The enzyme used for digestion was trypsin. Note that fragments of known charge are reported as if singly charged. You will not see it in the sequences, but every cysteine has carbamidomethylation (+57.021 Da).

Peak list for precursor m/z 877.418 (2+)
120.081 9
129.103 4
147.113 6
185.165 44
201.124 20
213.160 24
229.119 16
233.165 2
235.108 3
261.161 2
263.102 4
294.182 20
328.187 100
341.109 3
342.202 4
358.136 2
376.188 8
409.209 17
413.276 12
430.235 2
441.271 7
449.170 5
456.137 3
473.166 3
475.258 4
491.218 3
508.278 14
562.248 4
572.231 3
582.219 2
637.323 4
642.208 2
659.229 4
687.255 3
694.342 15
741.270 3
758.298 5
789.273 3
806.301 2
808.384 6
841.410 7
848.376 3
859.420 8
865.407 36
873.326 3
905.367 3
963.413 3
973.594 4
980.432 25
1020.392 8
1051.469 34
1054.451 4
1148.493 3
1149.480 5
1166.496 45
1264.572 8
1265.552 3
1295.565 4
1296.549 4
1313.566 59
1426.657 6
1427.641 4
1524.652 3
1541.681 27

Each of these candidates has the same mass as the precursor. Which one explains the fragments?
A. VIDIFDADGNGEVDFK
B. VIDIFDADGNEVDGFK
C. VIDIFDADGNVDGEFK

Option A.

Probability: 99%
Peak labels: imm F at 120.081, y1-H2O at 129.103, y1 at 147.113, a2 at 185.165, int. ID-CO at 201.124, b2 at 213.160, int. ID at 229.119, int. IF-CO at 233.165, int. FD-CO at 235.108, int. IF at 261.161, int. FD at 263.102, y2 at 294.182, b3 at 328.187, int. IDI at 342.202, int. ADGN at 358.136, int. DIF at 376.188, y3 at 409.209, a4 at 413.276, b4 at 441.271, int. FDAD at 449.170, int. DIFD at 491.218, y4 at 508.278, y5 at 637.323, y6 at 694.342, y7 at 808.384, y8-NH3 at 848.376, y8 at 865.407, y9-NH3 at 963.413, y9 at 980.432, y10 at 1051.469, y11-H2O at 1148.493, y11-NH3 at 1149.480, y11 at 1166.496, y12-H2O at 1295.565, y12-NH3 at 1296.549, y12 at 1313.566, y13 at 1426.657, y14-NH3 at 1524.652, y14 at 1541.681